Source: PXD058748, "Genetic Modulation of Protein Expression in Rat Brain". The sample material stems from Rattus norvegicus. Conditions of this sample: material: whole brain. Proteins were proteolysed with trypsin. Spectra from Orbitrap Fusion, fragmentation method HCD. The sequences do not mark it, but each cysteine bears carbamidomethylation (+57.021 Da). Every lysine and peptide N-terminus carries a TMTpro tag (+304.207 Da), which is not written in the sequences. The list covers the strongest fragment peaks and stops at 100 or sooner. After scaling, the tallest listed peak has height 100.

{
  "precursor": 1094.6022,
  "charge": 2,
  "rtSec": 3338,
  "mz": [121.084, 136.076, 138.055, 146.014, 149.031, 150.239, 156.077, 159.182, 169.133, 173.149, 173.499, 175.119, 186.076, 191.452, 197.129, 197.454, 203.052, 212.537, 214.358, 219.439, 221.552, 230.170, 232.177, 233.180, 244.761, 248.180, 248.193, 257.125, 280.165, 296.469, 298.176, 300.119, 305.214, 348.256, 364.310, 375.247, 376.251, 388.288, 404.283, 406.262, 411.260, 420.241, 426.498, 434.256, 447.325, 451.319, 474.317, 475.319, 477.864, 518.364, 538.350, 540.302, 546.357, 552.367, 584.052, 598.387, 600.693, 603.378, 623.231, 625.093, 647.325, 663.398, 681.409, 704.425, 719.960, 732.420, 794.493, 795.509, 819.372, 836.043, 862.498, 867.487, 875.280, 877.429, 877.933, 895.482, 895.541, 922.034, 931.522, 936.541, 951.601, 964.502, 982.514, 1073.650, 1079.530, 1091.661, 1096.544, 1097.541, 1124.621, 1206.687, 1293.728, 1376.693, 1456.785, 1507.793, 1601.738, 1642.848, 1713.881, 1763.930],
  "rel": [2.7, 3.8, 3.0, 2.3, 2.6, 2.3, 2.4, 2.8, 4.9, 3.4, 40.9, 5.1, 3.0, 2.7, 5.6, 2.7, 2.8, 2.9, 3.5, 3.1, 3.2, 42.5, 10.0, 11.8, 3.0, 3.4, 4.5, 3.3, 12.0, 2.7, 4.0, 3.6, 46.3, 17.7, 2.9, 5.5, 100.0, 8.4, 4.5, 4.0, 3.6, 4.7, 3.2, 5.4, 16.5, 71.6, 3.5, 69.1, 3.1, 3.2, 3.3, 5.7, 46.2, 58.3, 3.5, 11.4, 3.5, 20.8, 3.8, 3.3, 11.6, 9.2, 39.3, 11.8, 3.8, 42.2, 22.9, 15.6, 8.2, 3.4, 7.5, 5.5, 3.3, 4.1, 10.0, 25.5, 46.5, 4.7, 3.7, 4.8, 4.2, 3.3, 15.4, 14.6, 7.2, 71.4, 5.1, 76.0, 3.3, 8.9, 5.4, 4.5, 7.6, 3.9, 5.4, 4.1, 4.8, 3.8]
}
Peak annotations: {"y1 +K": 451.319, "y2 +T": 552.367, "y3 +E": 681.409, "y4 +L": 794.493, "y5 +T": 895.541, "y7 +PV": 1091.661, "y8 +D": 1206.687, "y9 +S": 1293.728, "y10 +Y": 1456.785, "y12 +GE": 1642.848, "y13 +A": 1713.881, "b1 +A": 376.251, "b2 +V": 475.319, "b3 +A": 546.357, "b4 +G": 603.378, "b5 +E": 732.420, "b6 +Y": 895.482, "b7 +S": 982.514, "b8 +D": 1097.541, "b12": 1507.793, "y3-H2O": 663.398, "y7-H2O": 1073.650, "b7-H2O": 964.502, "b8-H2O": 1079.530, "b11-H2O": 1376.693, "a1": 348.256, "a2": 447.325, "a3": 518.364, "a5": 704.425, "a6": 867.487, "internal PV-CO": 169.133, "internal PV": 197.129, "internal PVT-H2O": 280.165, "internal PVT": 298.176, "internal SDP": 300.119, "internal PVTL": 411.260, "internal PVTLE": 540.302, "immonium Y": 136.076, "cleaved tag": 305.214}
Match: AVAGEYSDPVTLETK
Conf.: 99%
PTMs: only the fixed ones
Molecular formula: C85[13C]14H160N18[15N]4O32
Calculated mass: 2187.1920 Da
Precursor error: -1.0 ppm
Explained intensity: 73%
Bond coverage: 13 of 14
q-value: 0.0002
Neutral mass: 2187.190 Da
Residues the ladder does not order: P9-V10